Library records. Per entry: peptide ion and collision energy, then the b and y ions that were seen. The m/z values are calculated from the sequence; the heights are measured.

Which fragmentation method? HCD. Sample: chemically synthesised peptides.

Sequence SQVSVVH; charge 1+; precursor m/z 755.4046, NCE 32
156.0768 | 100 y1
216.0979 | 96 b2
255.1452 | 95 y2
315.1663 | 58 b3
402.1983 | 43 b4
441.2456 | 28 y4
501.2667 | 28 b5
354.2136 | 20 y3
540.3140 | 16 y5

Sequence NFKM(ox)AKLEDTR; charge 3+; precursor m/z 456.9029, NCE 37
276.1666 | 100 y2
633.3203 | 31 y5
520.2361 | 26 y4
832.4523 | 18 y7
391.1936 | 11 y3
175.1190 | 9 y1
554.2950 | 8 y9++
761.4152 | 8 y6
490.2475 | 5 y8++
381.2112 | 4 y6++
416.7298 | 3 y7++
262.1186 | 2 b2
627.8292 | 2 y10++
979.4877 | 2 y8

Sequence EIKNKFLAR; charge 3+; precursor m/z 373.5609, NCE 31
359.2401 | 100 y3
246.1561 | 45 y2
506.3085 | 43 y4
175.1190 | 41 y1
438.7743 | 16 y7++
748.4464 | 10 y6
634.4035 | 7 y5
374.7269 | 5 y6++
253.6579 | 4 y4++
317.7054 | 3 y5++
485.2718 | 3 b4
495.3164 | 2 y8++

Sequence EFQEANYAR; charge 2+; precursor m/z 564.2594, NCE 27
723.3420 | 100 y6
594.2994 | 98 y5
523.2623 | 65 y4
851.4006 | 50 y7
409.2194 | 35 y3
246.1561 | 34 y2
426.2039 | 27 y7++
175.1190 | 17 y1
277.1183 | 15 b2
405.1768 | 12 b3
499.7382 | 10 y8++
534.2195 | 5 b4
297.6534 | 3 y5++
605.2566 | 3 b5

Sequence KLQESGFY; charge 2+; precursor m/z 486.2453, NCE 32
182.0812 | 100 y1
643.3409 | 32 b6
790.4094 | 27 b7
329.1496 | 10 y2
370.2449 | 9 b3
242.1863 | 4 b2
499.2875 | 4 b4
586.3195 | 3 b5

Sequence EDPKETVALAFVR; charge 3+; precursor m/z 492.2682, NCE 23
492.2929 | 100 y4
421.2558 | 39 y3
605.3770 | 36 y5
676.4141 | 26 y6
870.4203 | 22 b8
615.8639 | 16 y11++
303.1921 | 12 y5++
799.3832 | 9 b7
435.7138 | 8 b8++
338.7107 | 7 y6++
246.6501 | 6 y4++
274.1874 | 6 y2
245.0768 | 5 b2
700.3148 | 5 b6
175.1190 | 2 y1
400.1953 | 2 b7++
527.7744 | 2 b10++
983.5044 | 2 b9

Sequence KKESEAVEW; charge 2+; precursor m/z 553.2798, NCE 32
205.0972 | 100 y1
772.4199 | 90 b7
901.4625 | 85 b8
673.3515 | 46 b6
602.3144 | 18 b5
257.1972 | 15 b2
451.2349 | 13 b8++
334.1397 | 11 y2
386.7136 | 9 b7++
386.2398 | 8 b3
337.1794 | 5 b6++
473.2718 | 3 b4

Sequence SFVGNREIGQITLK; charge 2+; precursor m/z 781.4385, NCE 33
1088.5483 | 100 b10
147.1128 | 77 y1
361.2445 | 64 y3
260.1969 | 56 y2
235.1077 | 55 b2
1302.6801 | 43 b12
903.4683 | 36 b8
1201.6324 | 32 b11
544.7778 | 31 b10++
960.4897 | 26 b9
1415.7642 | 23 b13
651.8437 | 22 b12++
790.3842 | 19 b7
474.3286 | 16 y4
1228.7008 | 15 y11
659.4086 | 14 y6
664.3882 | 14 y12++
334.1761 | 10 b3
601.3198 | 10 b11++
661.3416 | 8 b6
1327.7692 | 7 y12
614.8541 | 6 y11++
452.2378 | 4 b8++
480.7485 | 4 b9++
708.3857 | 4 b13++
901.5353 | 4 y8
391.1976 | 3 b4
602.3872 | 3 y5
737.9225 | 3 y13++
1171.6793 | 3 y10

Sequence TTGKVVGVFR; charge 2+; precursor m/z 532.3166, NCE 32
676.4141 | 100 y6
577.3456 | 97 y5
861.5305 | 61 y8
478.2773 | 49 y4
431.2689 | 26 y8++
481.7927 | 22 y9++
487.2875 | 22 b5
203.1026 | 15 b2
804.5090 | 12 y7
402.7581 | 10 y7++
175.1190 | 9 y1
388.2191 | 9 b4
322.1874 | 7 y2
586.3559 | 7 b6
421.2558 | 3 y3
962.5782 | 3 y9
742.4457 | 2 b8